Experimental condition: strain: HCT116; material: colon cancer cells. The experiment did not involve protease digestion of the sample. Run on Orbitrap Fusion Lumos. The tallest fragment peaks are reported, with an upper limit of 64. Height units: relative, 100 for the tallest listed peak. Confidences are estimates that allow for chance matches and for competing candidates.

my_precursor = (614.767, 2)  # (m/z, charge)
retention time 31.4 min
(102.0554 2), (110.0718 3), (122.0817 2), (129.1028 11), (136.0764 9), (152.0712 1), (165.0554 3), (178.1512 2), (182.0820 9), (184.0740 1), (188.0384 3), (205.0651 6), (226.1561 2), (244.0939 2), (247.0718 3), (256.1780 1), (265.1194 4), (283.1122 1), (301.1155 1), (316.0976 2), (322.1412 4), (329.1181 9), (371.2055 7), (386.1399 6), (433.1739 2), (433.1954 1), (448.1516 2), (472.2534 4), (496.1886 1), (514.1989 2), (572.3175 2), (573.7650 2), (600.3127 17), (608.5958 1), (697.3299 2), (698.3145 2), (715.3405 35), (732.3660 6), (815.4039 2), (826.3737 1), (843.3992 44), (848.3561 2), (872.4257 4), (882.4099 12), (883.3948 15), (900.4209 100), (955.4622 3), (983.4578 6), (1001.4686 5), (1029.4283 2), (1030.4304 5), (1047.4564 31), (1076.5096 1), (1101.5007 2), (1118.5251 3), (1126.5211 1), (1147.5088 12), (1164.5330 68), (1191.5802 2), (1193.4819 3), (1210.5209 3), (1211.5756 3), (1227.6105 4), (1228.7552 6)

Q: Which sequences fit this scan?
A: RVDTQDQGM[Oxidation]Y
Conf.: 99%

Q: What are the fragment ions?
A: {"136.08": "Imm-Y", "182.08": "y1", "205.07": "int(GM[Oxidation])", "244.09": "int(QD)", "256.18": "b2", "265.12": "y2-CH4SO", "301.12": "int(DQG)", "322.14": "y3-CH4SO", "329.12": "y2", "371.21": "b3", "386.14": "y3", "448.15": "int(DQGM[Oxidation])", "472.25": "b4", "496.19": "y4-H2O", "514.20": "y4", "572.32": "a5", "600.31": "b5", "697.33": "b6-H2O", "698.31": "b6-NH3", "715.34": "b6", "815.40": "a7", "826.37": "b7-NH3", "843.40": "b7", "872.43": "a8", "882.41": "b8-H2O", "883.39": "b8-NH3", "900.42": "b8", "983.46": "b9-CH4SO", "1030.43": "b9-NH3", "1047.46": "b9"}

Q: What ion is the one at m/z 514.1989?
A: m/z 514.1989: y4, the last 4 residues (QGMY), charge 1+.